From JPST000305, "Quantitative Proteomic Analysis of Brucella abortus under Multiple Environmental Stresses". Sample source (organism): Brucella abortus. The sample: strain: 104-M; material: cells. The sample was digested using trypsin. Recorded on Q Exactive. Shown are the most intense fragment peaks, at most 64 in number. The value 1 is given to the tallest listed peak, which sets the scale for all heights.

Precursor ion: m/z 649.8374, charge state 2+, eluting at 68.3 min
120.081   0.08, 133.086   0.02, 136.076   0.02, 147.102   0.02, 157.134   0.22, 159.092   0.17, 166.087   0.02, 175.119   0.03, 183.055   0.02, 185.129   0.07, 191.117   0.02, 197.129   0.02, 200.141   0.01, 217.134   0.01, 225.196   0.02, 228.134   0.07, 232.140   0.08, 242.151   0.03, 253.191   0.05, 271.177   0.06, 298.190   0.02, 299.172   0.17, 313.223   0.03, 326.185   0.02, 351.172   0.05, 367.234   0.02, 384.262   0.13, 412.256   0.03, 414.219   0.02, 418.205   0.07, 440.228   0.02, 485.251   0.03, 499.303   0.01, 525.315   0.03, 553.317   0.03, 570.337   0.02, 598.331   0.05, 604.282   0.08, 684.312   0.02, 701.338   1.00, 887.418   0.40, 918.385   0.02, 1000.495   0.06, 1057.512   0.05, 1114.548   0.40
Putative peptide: ALGGLWPWGEGR (0.99)
Mods: none
Molecular formula: C61H87N17O15
Monoisotopic mass: 1297.6568 Da
Matched intensity: 85%
From protein: Hypothetical transporter (BruAb1_1484, Q57C22)
Location: 456-467
Matched peaks: 175.119 y1; 232.140 y2; 418.205 y4; 604.282 y5; 701.338 y6; 351.172 y6(2+); 887.418 y7; 1000.495 y8; 1057.512 y9; 1114.548 y10; 185.129 b2; 242.151 b3; 299.172 b4; 412.256 b5; 598.331 b6; 684.312 y6-NH3; 157.134 a2; 271.177 a4; 384.262 a5; 570.337 a6; 228.134 int. LGG; 159.092 Imm-W